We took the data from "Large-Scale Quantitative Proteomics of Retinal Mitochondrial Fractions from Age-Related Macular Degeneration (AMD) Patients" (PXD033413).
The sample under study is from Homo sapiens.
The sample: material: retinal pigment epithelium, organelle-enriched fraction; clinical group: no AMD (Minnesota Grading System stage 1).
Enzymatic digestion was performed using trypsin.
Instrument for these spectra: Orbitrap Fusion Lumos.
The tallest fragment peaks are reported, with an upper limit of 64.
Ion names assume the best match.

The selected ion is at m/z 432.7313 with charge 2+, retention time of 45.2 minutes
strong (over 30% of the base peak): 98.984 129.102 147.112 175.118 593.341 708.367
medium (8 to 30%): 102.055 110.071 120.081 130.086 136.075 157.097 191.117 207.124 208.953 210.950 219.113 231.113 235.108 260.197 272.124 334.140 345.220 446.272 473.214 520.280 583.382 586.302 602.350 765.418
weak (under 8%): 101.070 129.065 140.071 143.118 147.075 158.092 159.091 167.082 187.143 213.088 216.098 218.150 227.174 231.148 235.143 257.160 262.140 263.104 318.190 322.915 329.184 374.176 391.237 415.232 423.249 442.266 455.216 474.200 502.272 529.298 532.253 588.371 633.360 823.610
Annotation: [(120.081, "Imm-F"), (129.102, "a2"), (157.097, "b2"), (158.092, "y1-NH3"), (175.118, "y1"), (235.108, "internal DF-CO"), (257.160, "y2-NH3"), (263.104, "internal DF"), (272.124, "b3"), (345.220, "y3"), (446.272, "y4"), (593.341, "y5"), (708.367, "y6")]
Ranked matches:
#1 GVDFTAVR: confident, 98%
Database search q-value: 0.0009
Measured neutral mass: 863.448 Da
Stretches of unproven order: G1-V2, A6-V7